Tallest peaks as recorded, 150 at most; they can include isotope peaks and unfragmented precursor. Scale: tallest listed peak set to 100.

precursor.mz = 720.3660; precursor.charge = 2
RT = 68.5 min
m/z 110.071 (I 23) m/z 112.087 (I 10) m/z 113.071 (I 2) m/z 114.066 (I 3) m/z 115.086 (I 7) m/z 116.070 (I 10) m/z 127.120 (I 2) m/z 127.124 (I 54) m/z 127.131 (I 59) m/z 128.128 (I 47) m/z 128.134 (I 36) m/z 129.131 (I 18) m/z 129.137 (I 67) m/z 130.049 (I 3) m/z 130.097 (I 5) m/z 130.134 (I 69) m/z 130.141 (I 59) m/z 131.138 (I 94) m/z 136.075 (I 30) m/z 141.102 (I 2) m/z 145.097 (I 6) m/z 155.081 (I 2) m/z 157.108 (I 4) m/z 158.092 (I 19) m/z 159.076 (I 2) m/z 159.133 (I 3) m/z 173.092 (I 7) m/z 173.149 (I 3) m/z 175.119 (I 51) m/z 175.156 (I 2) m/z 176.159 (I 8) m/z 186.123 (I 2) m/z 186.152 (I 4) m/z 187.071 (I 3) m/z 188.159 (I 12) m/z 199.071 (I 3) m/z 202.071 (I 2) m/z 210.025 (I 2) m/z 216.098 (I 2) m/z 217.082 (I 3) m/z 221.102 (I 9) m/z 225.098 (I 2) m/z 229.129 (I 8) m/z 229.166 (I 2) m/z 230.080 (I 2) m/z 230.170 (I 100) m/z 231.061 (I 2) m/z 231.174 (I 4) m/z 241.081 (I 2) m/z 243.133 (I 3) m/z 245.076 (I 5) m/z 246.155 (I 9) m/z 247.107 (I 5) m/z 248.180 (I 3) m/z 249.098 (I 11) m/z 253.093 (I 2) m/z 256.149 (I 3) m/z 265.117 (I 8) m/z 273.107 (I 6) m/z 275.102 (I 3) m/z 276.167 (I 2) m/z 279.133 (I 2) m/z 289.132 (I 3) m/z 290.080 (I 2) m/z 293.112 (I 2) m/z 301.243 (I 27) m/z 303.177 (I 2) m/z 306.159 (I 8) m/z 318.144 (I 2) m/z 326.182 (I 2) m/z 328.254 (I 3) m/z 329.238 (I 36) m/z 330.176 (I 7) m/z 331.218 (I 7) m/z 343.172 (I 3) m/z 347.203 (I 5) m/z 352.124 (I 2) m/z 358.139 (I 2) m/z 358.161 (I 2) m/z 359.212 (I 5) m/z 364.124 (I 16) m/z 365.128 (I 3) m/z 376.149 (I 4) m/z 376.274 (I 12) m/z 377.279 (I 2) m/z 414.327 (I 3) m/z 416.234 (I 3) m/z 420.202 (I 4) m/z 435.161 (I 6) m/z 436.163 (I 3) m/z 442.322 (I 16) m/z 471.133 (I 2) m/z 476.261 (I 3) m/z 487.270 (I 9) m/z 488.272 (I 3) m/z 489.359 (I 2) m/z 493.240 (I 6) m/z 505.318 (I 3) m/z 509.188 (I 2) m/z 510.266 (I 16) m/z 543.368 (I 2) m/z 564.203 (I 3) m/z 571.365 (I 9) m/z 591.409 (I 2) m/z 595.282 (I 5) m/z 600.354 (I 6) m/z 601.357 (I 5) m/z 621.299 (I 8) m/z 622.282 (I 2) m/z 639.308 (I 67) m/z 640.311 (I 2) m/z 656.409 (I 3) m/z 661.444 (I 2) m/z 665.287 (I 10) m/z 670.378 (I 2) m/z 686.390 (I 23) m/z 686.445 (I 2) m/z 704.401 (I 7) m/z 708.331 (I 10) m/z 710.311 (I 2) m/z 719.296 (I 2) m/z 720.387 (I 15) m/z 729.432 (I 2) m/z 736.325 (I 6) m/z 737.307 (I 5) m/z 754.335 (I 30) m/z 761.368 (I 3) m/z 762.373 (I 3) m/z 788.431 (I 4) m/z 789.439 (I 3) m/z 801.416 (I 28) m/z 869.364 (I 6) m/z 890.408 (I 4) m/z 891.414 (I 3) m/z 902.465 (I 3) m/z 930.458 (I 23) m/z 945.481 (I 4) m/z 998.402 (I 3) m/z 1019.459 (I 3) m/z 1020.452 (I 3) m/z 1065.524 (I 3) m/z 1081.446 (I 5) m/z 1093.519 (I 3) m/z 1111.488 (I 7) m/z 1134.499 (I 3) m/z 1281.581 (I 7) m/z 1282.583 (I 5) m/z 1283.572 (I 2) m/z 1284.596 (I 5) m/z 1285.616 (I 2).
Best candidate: [+229.1629]-VIEDN[+0.9840]EYTAR
Certainty: high
Molecular formula: C59[13C]4H99N14[15N]O23 | Error: +2.2 ppm | Explained intensity: 74% | Bond coverage: 9 of 9 | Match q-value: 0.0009 | Precursor neutral mass: 1438.717 Da | Order not fixed by the main ion series: none
Ions assigned:
ion	m/z
y1	175.119
y2	246.155
y3	347.203
y4	510.266
y5	639.308
y6	754.335
y7	869.364
y8	998.402
y9	1111.488
b1	329.238
b2	442.322
b3	571.365
b4	686.390
b5	801.416
b6	930.458
b7	1093.519
y1-H2O	157.108
y1-NH3	158.092
y2-NH3	229.129
y3-NH3	330.176
y4-NH3	493.240
y5-H2O	621.299
y5-NH3	622.282
y6-H2O	736.325
y6-NH3	737.307
a1	301.243
a2	414.327
a3	543.368
a6	902.465
a7	1065.524
internal TA-CO	145.097
internal TA-H2O	155.081
internal TA	173.092
internal ED-CO	217.082
internal DN[+0.9840]	231.061
internal IE	243.133
internal ED	245.076
internal YT-H2O	247.107
internal YT	265.117
internal EY-H2O	275.102
internal EY	293.112
internal IED	358.161
internal N[+0.9840]EYT	509.188
immonium R-NH3	112.087
immonium Y	136.075
whole tag	230.170
tag reporter	127.120
tag reporter	127.124
tag reporter	127.131
tag reporter	128.128
tag reporter	128.134
tag reporter	129.131
tag reporter	129.137
tag reporter	130.134
tag reporter	130.141
tag reporter	131.138
whole tag isotope	231.174
y5 isotope	640.311

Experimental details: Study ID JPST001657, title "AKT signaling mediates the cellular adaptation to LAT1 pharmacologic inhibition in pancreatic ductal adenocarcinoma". The sample was prepared from Homo sapiens. The study asks how pancreatic cancer cells adapt to pharmacologic inhibition of the amino acid transporter LAT1. MIA PaCa-2 cells were treated with the LAT1 inhibitor JPH203, and a second experiment combined it with the AKT inhibitor MK-2206. Each experiment is one TMT-multiplexed set: the phosphoproteomics set was enriched by IMAC and run as several fractions, and the combination set was run as two runs. Sample conditions: strain: MIA PaCa-2; material: cells. The digesting enzyme was trypsin. Which instrument? Q Exactive.